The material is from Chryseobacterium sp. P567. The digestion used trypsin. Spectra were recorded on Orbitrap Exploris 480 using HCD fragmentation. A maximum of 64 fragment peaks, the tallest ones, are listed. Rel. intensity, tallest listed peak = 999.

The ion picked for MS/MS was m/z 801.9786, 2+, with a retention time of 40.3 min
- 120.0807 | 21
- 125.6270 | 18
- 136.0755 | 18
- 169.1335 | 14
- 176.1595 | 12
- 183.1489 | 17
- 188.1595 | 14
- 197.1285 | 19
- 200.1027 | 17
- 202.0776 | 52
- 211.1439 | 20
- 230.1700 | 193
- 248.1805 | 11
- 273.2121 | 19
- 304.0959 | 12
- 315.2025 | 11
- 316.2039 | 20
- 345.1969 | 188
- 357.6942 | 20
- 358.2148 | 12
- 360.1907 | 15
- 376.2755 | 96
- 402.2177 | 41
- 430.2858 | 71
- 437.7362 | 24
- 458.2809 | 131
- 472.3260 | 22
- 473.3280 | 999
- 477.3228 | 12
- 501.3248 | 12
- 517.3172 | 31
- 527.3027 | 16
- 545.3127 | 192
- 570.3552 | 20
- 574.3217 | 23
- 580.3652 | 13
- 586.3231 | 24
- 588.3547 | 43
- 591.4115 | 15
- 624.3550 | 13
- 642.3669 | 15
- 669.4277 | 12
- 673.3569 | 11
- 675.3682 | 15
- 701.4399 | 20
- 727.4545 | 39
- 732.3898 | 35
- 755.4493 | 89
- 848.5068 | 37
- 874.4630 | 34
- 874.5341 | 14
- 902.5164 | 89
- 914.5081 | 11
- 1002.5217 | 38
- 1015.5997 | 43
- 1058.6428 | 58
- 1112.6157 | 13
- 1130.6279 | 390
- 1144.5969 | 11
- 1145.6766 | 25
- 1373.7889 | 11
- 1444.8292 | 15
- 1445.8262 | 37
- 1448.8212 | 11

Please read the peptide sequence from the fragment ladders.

Neutral mass 1601.943 Da (precursor m/z 801.9786, 2+).

Reading the y ions from the C-terminus, with water plus a proton (19.018) as the start:
y1 376.2755: +357.2577 = K(+229.16)
y2 473.3280: +97.0525 = P
y3 588.3547: +115.0267 = D
y4 701.4399: +113.0852 = L/I
y5 848.5068: +147.0669 = F
y7 1058.6428: +210.1360 = a gap that could be L/I + P
y8 1145.6766: +87.0338 = S
Difference between MH+ and the last y ion: 457.27 = a gap that could be D + L/I, or E + V, or M + P, after taking off the terminal +229.16

Take a proton (1.007) as the start and read the b series from the N-terminus:
b1 345.1969: +344.1896 = D with the terminal +229.16
b2 458.2809: +113.0840 = L/I
b3 545.3127: +87.0318 = S
b4 642.3669: +97.0542 = P
b5 755.4493: +113.0824 = L/I
b6 902.5164: +147.0671 = F
b7 1015.5997: +113.0833 = L/I
b8 1130.6279: +115.0282 = D
The whole peptide (MH+ - H2O) lies 454.31 above the last b ion, matching a gap that could be K(+229.16) + P

Peptide match [+229.1629]-DISPIFLDPK[+229.1629]; calc. mass 1601.943 Da. The masses do not tell L from I, so that choice is not read from the ladders.

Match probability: 0.99
Interpreted peaks: y1 376.2755 | y2 473.3280 | y3 588.3547 | y4 701.4399 | y5 848.5068 | y7 1058.6428 | y8 1145.6766 | b1 345.1969 | b2 458.2809 | b3 545.3127 | b4 642.3669 | b5 755.4493 | b6 902.5164 | b7 1015.5997 | b8 1130.6279 | b3-H2O 527.3027 | b4-H2O 624.3550 | b8-H2O 1112.6157 | a2 430.2858 | a3 517.3172 | a5 727.4545 | int. PI-CO 183.1489 | int. PI 211.1439 | int. PIF 358.2148 | int. PIFLD 586.3231 | immonium F 120.0807 | cleaved tag 230.1700